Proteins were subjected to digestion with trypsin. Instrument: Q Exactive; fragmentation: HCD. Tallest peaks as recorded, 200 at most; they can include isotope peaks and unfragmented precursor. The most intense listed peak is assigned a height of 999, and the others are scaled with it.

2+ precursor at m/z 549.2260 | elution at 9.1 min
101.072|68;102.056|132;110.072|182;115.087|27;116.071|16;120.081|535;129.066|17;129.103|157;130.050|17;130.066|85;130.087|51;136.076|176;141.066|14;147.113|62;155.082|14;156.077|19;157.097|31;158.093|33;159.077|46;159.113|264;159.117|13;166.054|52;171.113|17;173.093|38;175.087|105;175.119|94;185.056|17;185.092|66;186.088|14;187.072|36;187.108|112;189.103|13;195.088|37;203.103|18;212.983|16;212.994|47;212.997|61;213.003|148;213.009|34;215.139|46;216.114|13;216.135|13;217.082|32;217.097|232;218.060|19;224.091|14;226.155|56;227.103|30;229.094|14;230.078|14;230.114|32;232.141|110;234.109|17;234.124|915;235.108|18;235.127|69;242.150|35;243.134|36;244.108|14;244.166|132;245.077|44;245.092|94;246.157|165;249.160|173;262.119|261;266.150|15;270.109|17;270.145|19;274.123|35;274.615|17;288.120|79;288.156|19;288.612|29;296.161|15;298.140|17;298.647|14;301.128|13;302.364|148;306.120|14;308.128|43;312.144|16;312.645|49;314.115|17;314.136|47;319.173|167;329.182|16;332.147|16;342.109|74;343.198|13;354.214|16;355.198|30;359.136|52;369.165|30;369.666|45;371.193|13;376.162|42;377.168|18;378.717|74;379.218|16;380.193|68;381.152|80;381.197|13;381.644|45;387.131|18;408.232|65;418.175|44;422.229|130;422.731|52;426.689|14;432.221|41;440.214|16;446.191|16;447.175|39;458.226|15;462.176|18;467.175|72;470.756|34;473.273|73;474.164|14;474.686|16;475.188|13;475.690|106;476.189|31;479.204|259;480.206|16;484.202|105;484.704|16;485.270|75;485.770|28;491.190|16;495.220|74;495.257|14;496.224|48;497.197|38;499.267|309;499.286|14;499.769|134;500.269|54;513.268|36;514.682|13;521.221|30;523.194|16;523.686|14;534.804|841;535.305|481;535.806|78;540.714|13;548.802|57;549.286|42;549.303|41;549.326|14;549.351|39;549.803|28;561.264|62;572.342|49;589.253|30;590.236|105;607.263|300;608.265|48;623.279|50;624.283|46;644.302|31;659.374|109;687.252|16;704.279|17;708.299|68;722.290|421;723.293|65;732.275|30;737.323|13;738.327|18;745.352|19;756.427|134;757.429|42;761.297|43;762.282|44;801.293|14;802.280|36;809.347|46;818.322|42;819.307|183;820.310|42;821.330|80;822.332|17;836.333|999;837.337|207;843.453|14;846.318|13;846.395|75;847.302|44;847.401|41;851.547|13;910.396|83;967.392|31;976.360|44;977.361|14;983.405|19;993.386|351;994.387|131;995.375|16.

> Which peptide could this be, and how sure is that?
1) NFNDQC(+57.02)SGR, near certain

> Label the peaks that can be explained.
{"175.119": "y(1)", "232.141": "y(2)", "319.173": "y(3)", "479.204": "y(4)", "607.263": "y(5)", "722.290": "y(6)", "836.333": "y(7)", "983.405": "y(8)", "262.119": "b(2)", "376.162": "b(3)", "491.190": "b(4)", "158.093": "y(1)-NH3", "462.176": "y(4)-NH3", "589.253": "y(5)-H2O", "590.236": "y(5)-NH3", "704.279": "y(6)-H2O", "818.322": "y(7)-H2O", "819.307": "y(7)-NH3", "244.108": "b(2)-H2O", "245.092": "b(2)-NH3", "359.136": "b(3)-NH3", "474.164": "b(4)-NH3", "234.124": "a(2)", "540.714": "parent-NH3++", "101.072": "imm(Q)", "120.081": "imm(F)", "235.127": "a(2) iso1", "377.168": "b(3) iso1", "480.206": "y(4) iso1", "608.265": "y(5) iso1", "723.293": "y(6) iso1", "820.310": "y(7)-NH3 iso1", "837.337": "y(7) iso1"}